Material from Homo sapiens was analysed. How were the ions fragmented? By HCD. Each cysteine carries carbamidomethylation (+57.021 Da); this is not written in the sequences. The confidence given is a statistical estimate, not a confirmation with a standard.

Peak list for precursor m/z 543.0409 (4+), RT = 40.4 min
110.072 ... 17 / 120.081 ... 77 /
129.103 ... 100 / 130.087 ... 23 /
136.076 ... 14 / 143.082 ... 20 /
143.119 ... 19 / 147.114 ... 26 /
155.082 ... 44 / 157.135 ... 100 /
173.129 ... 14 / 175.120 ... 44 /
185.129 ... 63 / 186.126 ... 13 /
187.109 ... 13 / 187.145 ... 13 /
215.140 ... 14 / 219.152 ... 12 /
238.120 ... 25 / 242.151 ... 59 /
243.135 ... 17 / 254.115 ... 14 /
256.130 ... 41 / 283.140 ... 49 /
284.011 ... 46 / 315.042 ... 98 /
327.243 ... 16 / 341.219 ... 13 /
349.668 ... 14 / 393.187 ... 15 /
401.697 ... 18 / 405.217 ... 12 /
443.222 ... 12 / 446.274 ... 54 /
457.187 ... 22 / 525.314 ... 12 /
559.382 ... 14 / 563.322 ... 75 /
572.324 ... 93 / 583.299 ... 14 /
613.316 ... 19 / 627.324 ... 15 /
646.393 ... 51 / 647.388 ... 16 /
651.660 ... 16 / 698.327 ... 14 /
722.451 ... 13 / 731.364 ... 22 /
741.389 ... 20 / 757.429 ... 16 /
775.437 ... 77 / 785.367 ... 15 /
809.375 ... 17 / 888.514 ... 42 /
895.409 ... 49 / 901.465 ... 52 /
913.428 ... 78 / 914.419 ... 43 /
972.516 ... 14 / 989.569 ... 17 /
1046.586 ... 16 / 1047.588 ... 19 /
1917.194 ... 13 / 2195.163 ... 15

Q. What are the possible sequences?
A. LQHGFDSQLPGTLETVNGKK (confidence 0.99)

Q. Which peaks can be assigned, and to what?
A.
Imm-H	110.072
Imm-F	120.081
y1-H2O	129.103
y1-NH3	130.087
y1	147.114
internal-PG	155.082
internal-GK	186.126
internal-TL-CO	187.145
internal-TL	215.140
internal-PGT-H2O	238.120
b2	242.151
internal-LE	243.135
internal-PGT	256.130
b6^2	349.668
b7^2	393.187
y4	446.274
internal-HGFD	457.187
y11-H2O^2	563.322
y11^2	572.324
b5	583.299
y6	646.393
b6	698.327
y7-H2O	757.429
y7	775.437
b7	785.367
y8	888.514
b8-H2O	895.409
b8	913.428
y9	989.569
y10	1046.586
y10 iso1	1047.588